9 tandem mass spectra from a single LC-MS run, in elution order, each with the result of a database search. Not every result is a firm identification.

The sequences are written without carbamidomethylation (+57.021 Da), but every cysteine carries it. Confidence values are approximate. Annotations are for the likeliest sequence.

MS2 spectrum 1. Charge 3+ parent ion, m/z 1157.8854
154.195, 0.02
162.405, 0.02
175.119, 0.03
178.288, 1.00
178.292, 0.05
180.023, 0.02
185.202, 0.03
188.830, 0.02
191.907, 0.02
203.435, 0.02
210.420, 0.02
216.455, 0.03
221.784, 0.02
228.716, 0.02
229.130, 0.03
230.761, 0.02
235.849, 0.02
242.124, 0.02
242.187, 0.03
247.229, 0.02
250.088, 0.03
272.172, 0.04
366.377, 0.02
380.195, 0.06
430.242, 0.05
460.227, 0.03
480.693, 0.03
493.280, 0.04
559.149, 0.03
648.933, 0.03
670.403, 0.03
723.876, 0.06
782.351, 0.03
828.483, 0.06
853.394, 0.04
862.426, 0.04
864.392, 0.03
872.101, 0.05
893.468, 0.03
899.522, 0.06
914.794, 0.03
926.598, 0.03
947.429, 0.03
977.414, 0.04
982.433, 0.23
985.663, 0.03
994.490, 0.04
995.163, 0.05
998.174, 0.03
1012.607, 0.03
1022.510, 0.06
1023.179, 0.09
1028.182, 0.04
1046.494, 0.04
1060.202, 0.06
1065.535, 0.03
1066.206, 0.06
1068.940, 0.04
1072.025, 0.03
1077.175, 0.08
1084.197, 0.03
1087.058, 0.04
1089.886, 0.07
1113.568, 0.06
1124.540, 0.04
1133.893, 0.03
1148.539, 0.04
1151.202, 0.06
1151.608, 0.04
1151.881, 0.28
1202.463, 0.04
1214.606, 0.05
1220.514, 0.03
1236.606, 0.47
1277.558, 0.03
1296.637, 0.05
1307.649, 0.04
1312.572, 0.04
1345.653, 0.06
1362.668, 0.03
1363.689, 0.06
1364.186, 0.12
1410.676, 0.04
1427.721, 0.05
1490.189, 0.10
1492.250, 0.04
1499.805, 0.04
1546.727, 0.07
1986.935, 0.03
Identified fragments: y1 175.119, y4 430.242, y8 947.429, y9 1046.494, y11 1296.637, y19++ 1087.058, y23++ 1345.653, y25++ 1490.189, y26++ 1546.727, y27+++ 1077.175, b3 380.195, b4 493.280, b6 782.351, b7 853.394, b8 982.433, b14++ 862.426, y21-H2O++ 1236.606, precursor-H2O+++ 1151.881
Proposed sequence: LEHLCEAEW[Oxidation]DLLVVDEAHHLVWSEDAPSR
How sure: toss-up, 40%

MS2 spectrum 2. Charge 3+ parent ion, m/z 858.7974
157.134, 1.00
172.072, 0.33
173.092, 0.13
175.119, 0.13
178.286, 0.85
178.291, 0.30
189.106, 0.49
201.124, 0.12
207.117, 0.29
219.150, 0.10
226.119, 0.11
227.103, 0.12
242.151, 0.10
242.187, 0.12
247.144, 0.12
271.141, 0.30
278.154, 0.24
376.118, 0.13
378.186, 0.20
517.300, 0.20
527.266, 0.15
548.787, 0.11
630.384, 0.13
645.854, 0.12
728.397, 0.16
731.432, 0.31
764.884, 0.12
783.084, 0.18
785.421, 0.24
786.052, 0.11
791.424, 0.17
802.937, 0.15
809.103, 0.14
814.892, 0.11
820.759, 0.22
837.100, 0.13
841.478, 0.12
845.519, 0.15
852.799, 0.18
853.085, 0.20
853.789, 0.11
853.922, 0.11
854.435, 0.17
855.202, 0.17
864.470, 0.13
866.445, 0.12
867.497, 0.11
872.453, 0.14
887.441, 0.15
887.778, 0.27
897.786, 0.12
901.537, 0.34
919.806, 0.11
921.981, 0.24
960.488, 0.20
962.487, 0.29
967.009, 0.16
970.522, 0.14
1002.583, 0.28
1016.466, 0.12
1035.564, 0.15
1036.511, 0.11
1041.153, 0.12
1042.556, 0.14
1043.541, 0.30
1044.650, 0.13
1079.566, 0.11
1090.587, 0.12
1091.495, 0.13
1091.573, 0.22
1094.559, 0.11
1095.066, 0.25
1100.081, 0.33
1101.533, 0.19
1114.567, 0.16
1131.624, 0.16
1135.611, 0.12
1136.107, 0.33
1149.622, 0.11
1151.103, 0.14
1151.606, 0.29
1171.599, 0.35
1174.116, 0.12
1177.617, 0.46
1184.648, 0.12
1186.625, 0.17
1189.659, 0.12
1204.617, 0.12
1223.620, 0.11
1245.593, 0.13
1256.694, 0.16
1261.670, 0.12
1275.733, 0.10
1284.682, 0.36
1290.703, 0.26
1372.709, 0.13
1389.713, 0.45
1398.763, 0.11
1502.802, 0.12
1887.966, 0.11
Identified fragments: -
Proposed sequence: unassigned

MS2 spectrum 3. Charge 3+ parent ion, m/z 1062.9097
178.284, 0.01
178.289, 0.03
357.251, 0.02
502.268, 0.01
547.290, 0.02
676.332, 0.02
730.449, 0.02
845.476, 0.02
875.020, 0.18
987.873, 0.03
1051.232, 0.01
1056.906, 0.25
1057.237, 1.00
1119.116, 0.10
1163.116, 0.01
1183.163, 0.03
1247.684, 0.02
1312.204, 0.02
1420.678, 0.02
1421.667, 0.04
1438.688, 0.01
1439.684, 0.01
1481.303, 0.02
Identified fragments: y6 730.449, y7 845.476, y15++ 875.020, y19++ 1119.116, y20++ 1183.163, y21++ 1247.684, y22++ 1312.204, y25++ 1481.303, y25+++ 987.873, b12 1438.688, b5-NH3 547.290, b6-NH3 676.332, b12-H2O 1420.678, b12-NH3 1421.667, b20-NH3++ 1163.116, precursor-H2O+++ 1056.906, precursor-NH3+++ 1057.237, internal KPEF 502.268, b12 13C 1439.684
Proposed sequence: QPE[Dehydrated]VKEEKPEFDPILLRPVDDLELTVR
How sure: long shot, 35%

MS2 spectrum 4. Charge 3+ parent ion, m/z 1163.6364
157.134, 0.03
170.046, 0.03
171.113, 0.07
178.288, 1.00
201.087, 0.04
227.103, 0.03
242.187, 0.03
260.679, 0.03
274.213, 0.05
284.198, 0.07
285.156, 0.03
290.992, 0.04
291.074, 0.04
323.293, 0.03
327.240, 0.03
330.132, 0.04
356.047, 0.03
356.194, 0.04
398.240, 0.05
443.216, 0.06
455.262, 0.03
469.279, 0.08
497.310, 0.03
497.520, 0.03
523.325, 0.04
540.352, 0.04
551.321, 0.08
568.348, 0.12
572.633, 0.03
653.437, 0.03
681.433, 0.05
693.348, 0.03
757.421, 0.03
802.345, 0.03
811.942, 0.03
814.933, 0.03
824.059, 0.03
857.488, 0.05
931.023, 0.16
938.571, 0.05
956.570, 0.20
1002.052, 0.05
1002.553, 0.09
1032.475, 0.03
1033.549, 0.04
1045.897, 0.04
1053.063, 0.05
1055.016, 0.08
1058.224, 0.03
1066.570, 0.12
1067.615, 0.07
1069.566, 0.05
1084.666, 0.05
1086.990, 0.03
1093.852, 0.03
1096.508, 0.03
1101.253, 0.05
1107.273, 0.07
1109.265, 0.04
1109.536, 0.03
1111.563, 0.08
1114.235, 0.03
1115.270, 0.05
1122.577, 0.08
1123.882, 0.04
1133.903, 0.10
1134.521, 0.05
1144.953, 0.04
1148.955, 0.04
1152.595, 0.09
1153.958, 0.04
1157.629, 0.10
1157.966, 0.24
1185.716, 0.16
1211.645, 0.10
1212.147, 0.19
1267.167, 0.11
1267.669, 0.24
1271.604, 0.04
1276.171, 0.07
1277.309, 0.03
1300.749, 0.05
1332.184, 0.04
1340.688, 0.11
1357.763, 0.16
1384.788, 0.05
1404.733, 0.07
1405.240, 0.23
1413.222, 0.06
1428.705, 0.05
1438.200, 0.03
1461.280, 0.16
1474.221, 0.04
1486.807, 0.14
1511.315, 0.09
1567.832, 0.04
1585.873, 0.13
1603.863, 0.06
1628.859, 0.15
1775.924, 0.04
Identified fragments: y8 956.570, y9 1084.666, y10 1185.716, y11 1300.749, y12 1357.763, y13 1486.807, y14 1585.873, y15++ 857.488, y16++ 931.023, y18++ 1053.063, y21++ 1211.645, y22++ 1276.171, y23++ 1340.688, y24++ 1404.733, y25++ 1461.280, y27++ 1567.832, b2 171.113, b3 284.198, b5 469.279, b6 568.348, b7 681.433, b9 938.571, b10 1067.615, b13 1384.788, b14++ 757.421, b15 1628.859, b15++ 814.933, b16 1775.924, b18++ 1002.052, b19++ 1066.570, b21++ 1152.595, b23++ 1267.167, y2-H2O 242.187, y23-NH3++ 1332.184, b6-NH3 551.321, a6 540.352, a7 653.437, precursor-H2O+++ 1157.629, precursor-NH3+++ 1157.966, internal ANV 285.156, internal IANV 398.240, b18++ 13C 1002.553, y21++ 13C 1212.147, b23++ 13C 1267.669, y24++ 13C 1405.240
Proposed sequence: VAIANVLKEEGFIEDFKVEGDTKPE[Methyl]LELTLK
How sure: toss-up, 40%
Not ruled out: VAIANVLKEEGFIEDFKVEGDTKPELE[Methyl]LTLK (toss-up, 40%)
Localization is not certain.

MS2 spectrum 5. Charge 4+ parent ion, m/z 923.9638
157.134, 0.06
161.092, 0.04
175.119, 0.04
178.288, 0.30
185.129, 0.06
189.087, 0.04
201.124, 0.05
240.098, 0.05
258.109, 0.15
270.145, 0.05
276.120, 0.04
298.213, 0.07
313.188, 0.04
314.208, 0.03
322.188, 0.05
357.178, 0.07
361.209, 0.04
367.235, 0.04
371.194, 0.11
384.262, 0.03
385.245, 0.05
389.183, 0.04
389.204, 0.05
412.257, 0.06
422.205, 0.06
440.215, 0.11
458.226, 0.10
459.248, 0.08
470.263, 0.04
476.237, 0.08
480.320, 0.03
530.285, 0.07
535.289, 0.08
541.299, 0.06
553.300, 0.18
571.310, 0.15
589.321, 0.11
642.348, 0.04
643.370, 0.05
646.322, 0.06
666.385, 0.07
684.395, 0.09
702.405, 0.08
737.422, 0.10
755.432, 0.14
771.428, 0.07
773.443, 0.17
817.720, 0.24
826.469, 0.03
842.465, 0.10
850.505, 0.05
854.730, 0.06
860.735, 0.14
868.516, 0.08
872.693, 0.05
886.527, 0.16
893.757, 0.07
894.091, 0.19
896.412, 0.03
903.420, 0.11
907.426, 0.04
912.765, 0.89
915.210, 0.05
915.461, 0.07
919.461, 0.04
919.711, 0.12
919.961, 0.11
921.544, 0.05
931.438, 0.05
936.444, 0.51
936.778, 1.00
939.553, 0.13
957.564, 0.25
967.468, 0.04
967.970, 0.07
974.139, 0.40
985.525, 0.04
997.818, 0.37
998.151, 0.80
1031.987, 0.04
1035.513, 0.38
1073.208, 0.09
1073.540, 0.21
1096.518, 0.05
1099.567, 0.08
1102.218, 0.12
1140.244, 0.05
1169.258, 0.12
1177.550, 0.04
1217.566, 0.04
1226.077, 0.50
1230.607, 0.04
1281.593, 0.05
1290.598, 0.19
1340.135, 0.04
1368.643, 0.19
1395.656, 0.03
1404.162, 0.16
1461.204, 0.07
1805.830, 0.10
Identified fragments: y1 175.119, y2 322.188, y3 459.248, y4 530.285, y5 643.370, y6 771.428, y7 842.465, y8 985.525, y9 1099.567, y10 1230.607, y15 1805.830, y15++ 903.420, y16++ 967.468, y17++ 1031.987, y19++ 1177.550, y20++ 1226.077, y20+++ 817.720, y21++ 1290.598, y21+++ 860.735, y22++ 1340.135, y22+++ 893.757, y23++ 1368.643, y23+++ 912.765, y24++ 1404.162, y24+++ 936.444, y25+++ 974.139, y26+++ 997.818, y27+++ 1035.513, y28+++ 1073.208, y29+++ 1102.218, b2 189.087, b3 276.120, b4 389.204, b5 476.237, b6 589.321, b7 702.405, b8 773.443, b9 886.527, b10 957.564, y20-NH3++ 1217.566, y21-H2O++ 1281.593, y24-NH3++ 1395.656, b3-H2O 258.109, b4-H2O 371.194, b5-H2O 458.226, b6-H2O 571.310, b7-H2O 684.395, b8-H2O 755.432, b9-H2O 868.516, b10-H2O 939.553, a2 161.092, a4 361.209, precursor-H2O++++ 919.461, precursor-NH3++++ 919.711, internal LA-CO 157.134, internal LA 185.129, internal SL 201.124, internal ILA 298.213, internal AQL 313.188, internal LSI 314.208, internal AGVE 357.178, internal SILA 385.245, internal PYQ 389.183, internal PYQEK 646.322, y22+++ 13C 894.091, precursor-NH3++++ 13C 919.961, y24+++ 13C 936.778, y16++ 13C 967.970, y26+++ 13C 998.151, y28+++ 13C 1073.540
Proposed sequence: TSSLSILAIAGVEPYQEKPGEEYMNE[Methyl]AQLAHFR
How sure: very likely, 90%
Theoretical neutral mass: 3691.8192 Da
Organism: Escherichia coli

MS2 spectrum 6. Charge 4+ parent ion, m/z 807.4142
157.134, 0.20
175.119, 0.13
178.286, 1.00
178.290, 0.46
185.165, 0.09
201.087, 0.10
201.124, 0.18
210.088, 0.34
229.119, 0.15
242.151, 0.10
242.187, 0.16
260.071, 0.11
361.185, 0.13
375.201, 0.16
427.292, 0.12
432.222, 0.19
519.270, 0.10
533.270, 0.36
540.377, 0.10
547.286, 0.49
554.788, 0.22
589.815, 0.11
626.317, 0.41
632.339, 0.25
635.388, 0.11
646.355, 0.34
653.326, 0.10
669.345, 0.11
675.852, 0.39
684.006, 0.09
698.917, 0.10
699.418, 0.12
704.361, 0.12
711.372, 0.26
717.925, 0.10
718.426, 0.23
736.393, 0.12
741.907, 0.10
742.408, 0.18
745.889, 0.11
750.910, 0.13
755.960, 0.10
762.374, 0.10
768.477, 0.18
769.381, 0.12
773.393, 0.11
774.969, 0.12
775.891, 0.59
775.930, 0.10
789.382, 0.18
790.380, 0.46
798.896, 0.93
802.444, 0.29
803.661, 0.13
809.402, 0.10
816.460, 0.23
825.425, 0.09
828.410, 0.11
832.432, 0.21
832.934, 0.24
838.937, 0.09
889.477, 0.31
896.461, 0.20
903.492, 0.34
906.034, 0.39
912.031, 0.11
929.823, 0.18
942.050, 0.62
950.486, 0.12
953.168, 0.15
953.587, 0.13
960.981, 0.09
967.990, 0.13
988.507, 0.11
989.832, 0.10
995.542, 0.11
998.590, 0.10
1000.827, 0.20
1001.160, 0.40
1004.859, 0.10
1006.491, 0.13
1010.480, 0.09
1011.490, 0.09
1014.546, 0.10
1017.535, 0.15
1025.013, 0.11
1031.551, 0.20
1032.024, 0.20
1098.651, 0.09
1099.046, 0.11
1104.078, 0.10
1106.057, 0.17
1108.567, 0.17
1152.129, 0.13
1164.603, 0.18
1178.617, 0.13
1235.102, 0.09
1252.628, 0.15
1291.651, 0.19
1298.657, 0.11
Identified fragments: y1 175.119, y3 361.185, y4 432.222, y5 533.270, y6 632.339, y8 802.444, y9 889.477, y10 1017.535, y11 1164.603, y15++ 838.937, y18++ 988.507, b9++ 519.270, b10 1108.567, b10++ 554.788, b11++ 626.317, b12++ 675.852, b13++ 711.372, b14++ 775.891, b15++ 832.432, b16++ 896.461, b17++ 967.990, b18++ 1032.024, y14-H2O++ 773.393, b15++ 13C 832.934
Proposed sequence: KHEIISEAEAE[Methyl]VAEIQE[Methyl]QFQSGLVTAGER
How sure: likely, 80%

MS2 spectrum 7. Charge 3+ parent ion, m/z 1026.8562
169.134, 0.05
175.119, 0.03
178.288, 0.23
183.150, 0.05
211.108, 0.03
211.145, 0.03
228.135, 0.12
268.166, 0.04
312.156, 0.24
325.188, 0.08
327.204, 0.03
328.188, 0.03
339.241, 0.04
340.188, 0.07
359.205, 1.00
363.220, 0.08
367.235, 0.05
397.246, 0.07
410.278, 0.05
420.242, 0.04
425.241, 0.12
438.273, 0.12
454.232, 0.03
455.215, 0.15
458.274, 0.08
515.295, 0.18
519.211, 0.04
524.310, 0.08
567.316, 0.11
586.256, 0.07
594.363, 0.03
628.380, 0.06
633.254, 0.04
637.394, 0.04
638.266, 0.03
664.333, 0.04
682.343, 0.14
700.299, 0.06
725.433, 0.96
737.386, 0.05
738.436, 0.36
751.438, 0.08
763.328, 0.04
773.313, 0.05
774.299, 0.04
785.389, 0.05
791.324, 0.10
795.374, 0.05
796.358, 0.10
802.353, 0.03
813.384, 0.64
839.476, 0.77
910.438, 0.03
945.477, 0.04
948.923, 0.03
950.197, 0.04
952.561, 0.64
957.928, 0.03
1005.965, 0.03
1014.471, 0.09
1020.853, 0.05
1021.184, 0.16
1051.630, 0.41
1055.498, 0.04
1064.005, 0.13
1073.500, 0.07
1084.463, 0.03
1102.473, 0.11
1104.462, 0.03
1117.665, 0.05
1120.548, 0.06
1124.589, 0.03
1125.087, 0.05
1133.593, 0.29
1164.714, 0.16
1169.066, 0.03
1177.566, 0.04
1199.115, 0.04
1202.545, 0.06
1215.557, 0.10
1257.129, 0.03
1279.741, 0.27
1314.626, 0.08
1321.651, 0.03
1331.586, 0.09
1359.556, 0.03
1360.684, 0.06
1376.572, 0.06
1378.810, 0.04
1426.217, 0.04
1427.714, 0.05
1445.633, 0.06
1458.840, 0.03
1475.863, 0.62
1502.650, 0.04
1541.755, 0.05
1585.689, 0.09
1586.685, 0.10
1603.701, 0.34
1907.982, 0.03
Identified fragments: -
Proposed sequence: unknown

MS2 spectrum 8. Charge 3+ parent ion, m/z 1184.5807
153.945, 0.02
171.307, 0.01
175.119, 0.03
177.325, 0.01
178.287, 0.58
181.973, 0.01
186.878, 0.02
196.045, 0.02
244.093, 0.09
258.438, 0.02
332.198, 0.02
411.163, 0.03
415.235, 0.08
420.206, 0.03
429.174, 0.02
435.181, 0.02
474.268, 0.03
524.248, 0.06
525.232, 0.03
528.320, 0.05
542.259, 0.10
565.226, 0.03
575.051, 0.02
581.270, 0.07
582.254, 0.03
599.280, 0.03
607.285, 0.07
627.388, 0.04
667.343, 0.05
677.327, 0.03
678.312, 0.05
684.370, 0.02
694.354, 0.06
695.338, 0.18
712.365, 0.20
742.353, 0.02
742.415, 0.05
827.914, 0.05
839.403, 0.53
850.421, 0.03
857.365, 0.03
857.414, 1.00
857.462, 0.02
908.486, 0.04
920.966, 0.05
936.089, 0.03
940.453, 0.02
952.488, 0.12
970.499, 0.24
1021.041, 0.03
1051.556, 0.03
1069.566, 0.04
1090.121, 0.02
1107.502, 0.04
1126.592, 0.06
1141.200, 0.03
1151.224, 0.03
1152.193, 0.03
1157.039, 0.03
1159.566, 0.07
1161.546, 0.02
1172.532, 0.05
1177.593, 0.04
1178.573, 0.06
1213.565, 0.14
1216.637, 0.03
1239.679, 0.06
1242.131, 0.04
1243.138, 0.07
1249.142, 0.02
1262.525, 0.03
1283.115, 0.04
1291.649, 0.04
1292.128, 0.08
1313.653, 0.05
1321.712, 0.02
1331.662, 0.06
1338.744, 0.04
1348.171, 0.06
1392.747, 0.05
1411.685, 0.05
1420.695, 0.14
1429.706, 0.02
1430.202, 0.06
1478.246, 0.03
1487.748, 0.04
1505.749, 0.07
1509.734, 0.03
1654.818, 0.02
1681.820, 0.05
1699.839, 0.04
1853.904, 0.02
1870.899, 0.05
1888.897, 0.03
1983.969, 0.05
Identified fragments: y1 175.119, y4 474.268, y8 857.414, y9 970.499, y10 1069.566, y11 1216.637, y12 1331.662, y14 1487.748, y16 1699.839, y16++ 850.421, y21++ 1107.502, y22++ 1157.039, y27++ 1420.695, y29++ 1505.749, b4 429.174, b5 542.259, b6 599.280, b7 712.365, b9 908.486, b11 1126.592, b12 1239.679, b13 1338.744, y7-H2O 742.353, y8-H2O 839.403, y8-H2O++ 420.206, y9-H2O 952.488, y10-H2O 1051.556, y12-H2O 1313.653, y16-H2O 1681.820, y27-H2O++ 1411.685, b4-H2O 411.163, b5-H2O 524.248, b5-NH3 525.232, b6-H2O 581.270, b6-NH3 582.254, b7-H2O 694.354, b7-NH3 695.338, b13-NH3 1321.712, a7 684.370, precursor-H2O+++ 1178.573, internal FAI 332.198, internal PVFA 415.235, internal PVFAI 528.320, internal PVFAIV 627.388
Proposed sequence: EANNLGIPVFAIVDTNSD[Dehydrated]PDGVDFVIPGNDDAIR
How sure: long shot, 25%
Not ruled out: EANNLGIPVFAIVD[Dehydrated]TNSDPDGVDFVIPGNDDAIR (long shot, 25%); EANNLGIPVFAIVDTNS[Dehydrated]DPDGVDFVIPGNDDAIR (long shot, 20%); EANNLGIPVFAIVDT[Dehydrated]NSDPDGVDFVIPGNDDAIR (long shot, 20%)
Localization is not certain.
Organism: Escherichia coli

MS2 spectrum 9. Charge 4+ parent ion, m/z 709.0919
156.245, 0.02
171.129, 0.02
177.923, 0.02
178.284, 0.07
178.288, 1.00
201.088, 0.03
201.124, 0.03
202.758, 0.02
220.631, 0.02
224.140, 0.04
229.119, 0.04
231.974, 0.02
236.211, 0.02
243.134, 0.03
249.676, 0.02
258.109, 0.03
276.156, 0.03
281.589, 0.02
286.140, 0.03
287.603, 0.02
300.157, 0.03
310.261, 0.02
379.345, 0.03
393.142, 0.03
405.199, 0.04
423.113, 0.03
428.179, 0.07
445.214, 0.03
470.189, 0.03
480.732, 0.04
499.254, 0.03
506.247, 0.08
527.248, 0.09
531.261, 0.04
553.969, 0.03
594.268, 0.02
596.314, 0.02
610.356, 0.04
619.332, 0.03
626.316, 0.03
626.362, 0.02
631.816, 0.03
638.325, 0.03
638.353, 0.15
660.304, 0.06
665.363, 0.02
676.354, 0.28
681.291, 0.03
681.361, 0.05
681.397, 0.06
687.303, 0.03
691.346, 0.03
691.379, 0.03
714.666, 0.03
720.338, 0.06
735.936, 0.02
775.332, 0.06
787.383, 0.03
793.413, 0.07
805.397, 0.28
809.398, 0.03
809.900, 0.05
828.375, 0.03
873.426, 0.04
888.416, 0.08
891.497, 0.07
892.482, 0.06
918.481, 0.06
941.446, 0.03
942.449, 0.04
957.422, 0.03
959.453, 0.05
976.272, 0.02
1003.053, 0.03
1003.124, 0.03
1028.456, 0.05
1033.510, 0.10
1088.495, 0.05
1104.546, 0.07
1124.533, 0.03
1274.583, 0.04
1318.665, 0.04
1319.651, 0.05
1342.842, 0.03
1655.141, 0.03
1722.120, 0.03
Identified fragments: -
Proposed sequence: no peptide assigned

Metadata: Species of origin: Escherichia coli. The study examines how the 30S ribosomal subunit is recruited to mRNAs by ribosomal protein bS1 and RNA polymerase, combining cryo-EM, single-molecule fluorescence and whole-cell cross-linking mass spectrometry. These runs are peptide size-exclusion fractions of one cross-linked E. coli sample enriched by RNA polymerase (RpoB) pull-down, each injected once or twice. Conditions of this sample: fraction: peptide SEC fraction 6. Protease: trypsin. The mass spectrometer used was Orbitrap Fusion Lumos, with HCD as the fragmentation method.